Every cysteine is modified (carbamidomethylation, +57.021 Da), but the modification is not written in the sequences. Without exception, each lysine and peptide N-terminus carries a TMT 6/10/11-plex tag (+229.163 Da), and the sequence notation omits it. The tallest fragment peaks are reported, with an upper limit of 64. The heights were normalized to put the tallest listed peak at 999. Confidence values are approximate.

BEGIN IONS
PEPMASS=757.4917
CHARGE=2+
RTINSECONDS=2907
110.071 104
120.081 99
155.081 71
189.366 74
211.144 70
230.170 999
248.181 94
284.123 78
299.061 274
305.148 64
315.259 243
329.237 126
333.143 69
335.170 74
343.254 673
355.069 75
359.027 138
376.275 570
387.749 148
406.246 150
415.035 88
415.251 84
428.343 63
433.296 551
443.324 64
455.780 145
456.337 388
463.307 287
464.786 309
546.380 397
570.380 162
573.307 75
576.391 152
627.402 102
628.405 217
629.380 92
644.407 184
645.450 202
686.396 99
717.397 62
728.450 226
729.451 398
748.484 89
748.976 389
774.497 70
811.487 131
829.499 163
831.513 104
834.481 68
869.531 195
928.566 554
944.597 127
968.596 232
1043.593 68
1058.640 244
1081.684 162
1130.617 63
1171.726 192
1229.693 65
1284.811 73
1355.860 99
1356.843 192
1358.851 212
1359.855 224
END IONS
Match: LINGELVLGK - 0.99
Precursor error: +2.9 ppm
Matched intensity: 49%
Backbone bonds with an ion: 8 of 9
Protein: Uncharacterized protein (DQK91_02230, A0A6P1ZN31)
Residues: 10-19
Organism: Oceanidesulfovibrio marinus
Observed mass: 1512.969 Da
Annotation: 230.170 cleaved tag, 315.259 a1, 343.254 b1, 376.275 y1, 428.343 a2, 433.296 y2, 456.337 b2, 546.380 y3, 570.380 b3, 627.402 b4, 645.450 y4, 748.484 precursor-H2O++, 748.976 precursor-NH3++, 869.531 b6, 944.597 y7, 968.596 b7, 1058.640 y8, 1081.684 b8, 1171.726 y9

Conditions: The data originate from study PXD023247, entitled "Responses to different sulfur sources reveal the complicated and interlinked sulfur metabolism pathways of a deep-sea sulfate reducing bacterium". Sample: Oceanidesulfovibrio marinus. Recorded for this sample: run type: fraction series; strain: CS1; material: cells. The proteins had been digested by trypsin. Instrument: Q Exactive Plus (fragmentation by HCD).